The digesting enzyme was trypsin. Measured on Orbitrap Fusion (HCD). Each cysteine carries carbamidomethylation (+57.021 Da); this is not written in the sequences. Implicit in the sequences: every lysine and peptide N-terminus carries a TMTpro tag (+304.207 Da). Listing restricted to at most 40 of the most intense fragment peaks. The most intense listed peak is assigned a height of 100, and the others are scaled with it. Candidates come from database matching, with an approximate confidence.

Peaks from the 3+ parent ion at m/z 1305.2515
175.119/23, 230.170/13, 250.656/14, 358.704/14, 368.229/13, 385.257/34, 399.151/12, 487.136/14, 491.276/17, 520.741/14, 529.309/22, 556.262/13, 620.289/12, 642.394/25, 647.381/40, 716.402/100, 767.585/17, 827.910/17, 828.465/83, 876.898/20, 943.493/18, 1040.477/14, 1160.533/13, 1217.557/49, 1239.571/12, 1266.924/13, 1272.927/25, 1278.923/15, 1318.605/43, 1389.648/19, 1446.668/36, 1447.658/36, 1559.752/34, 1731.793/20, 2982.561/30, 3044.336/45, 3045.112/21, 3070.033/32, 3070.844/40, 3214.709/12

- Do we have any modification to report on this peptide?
  Yep: phosphorylation on S4 and oxidation on M16.

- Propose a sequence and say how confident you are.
  ARDS[+79.9663]PEAGAGLGNGDM[+15.9949]GPEGDLGATGGCDGELGSPLR
Confidence: confident, 99%

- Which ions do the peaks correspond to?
  b4-H3PO4 716.402; y8 828.465; y12 1217.557; y13 1318.605; b3 647.381; y15 1446.668; y3 385.257; y16 1559.752; y6 642.394; y1 175.119; y5 529.309; b15²⁺ 876.898; y18 1731.793; y14 1389.648; y9 943.493; b15-H3PO4²⁺ 827.910; b6²⁺ 520.741; b4-H3PO4²⁺ 358.704; b6 1040.477; b7²⁺ 556.262; y3-NH3 368.229; y11 1160.533; b9 1239.571; b9²⁺ 620.289; PEGD internal 399.151

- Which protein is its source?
  PH and SEC7 domain-containing protein 2 (Psd2, Q6P1I6), residues 185 to 221.

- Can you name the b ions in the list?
  b3, b6, b7, b9 and b15.